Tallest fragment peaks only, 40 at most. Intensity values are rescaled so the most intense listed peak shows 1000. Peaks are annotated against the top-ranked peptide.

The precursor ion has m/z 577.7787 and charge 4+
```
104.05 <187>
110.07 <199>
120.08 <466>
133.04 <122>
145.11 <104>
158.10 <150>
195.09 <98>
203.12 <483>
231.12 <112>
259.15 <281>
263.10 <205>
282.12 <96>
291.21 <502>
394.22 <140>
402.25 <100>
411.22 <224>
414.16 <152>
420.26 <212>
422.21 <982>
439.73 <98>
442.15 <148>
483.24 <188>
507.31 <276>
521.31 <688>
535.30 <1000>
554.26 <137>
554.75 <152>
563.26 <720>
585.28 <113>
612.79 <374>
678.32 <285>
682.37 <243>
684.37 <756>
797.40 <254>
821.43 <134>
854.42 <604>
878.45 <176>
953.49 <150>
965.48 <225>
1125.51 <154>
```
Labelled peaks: 291.21: y1 +K[iTRAQ4plex] | 420.26: y2 +E | 521.31: y3 +T | 684.37: y4 +Y | 821.43: y5 +H | 411.22: y5++ | 878.45: y6 +G | 439.73: y6++ | 965.48: y7 +S | 483.24: y7++ | 1125.51: y8 +C[Carbamidomethyl] | 563.26: y8++ | 612.79: y9++ +V | 678.32: y10++ +M | 259.15: b1 +[iTRAQ4plex]-N | 422.21: b2 +Y | 535.30: b3 +I | 682.37: b4 +F | 797.40: b5 +D | 854.42: b6 +G | 953.49: b7 +V | 402.25: y2-H2O | 554.26: y8-H2O++ | 554.75: y8-NH3++ | 394.22: a2 | 507.31: a3 | 195.09: internal GH | 203.12: internal VM-CO | 231.12: internal VM | 263.10: internal FD | 282.12: internal SGH | 442.15: internal C[Carbamidomethyl]SGH | 104.05: imm(M) | 110.07: imm(H) | 120.08: imm(F) | 133.04: imm(C(cam)) | 145.11: tag ion
Peptide call: [iTRAQ4plex]-NYIFDGVMVC[Carbamidomethyl]SGHYTEK[iTRAQ4plex] - confident, 99%
Monoisotopic mass: 2307.0908 Da; Bonds covered: 16 of 16; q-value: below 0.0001; Precursor neutral mass: 2307.086 Da; Residues whose order the peaks leave open: none

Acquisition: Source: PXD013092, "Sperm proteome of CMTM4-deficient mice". This sample is of Mus musculus origin. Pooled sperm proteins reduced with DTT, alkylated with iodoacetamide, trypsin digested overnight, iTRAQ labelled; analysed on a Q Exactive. Recorded for this sample: material: sperm; itraq mix: Cmtm4 knockout and wild type. The proteins underwent trypsin digestion. The experiment used Q Exactive as its mass spectrometer.